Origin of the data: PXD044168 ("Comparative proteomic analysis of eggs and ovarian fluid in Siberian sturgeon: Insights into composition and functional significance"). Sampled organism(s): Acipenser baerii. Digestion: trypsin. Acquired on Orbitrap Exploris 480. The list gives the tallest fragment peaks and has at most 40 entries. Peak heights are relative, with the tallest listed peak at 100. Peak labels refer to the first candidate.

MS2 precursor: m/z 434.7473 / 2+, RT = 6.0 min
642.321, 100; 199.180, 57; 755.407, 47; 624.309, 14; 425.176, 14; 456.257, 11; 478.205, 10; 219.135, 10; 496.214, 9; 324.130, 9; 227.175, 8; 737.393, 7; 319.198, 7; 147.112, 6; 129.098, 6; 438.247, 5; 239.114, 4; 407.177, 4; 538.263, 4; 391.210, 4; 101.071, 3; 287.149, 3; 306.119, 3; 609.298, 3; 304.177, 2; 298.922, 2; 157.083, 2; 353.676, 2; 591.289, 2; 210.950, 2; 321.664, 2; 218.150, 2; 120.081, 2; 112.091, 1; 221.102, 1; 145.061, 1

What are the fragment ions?
147.112 y1, 218.150 y2, 319.198 y3, 456.257 y4, 642.321 y6, 321.664 y6(2+), 755.407 y7, 227.175 b2, 438.247 y4-18, 624.309 y6-18, 737.393 y7-18, 199.180 a2, 221.102 internal-HT-18, 239.114 internal-HT, 306.119 internal-GEH-18, 324.130 internal-GEH, 425.176 internal-GEHT

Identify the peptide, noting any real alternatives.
{"IIGEHTAK": "99%"}

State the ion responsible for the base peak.
The peak at m/z 642.321 belongs to y6, i.e. the last 6 residues (GEHTAK), charge 1+.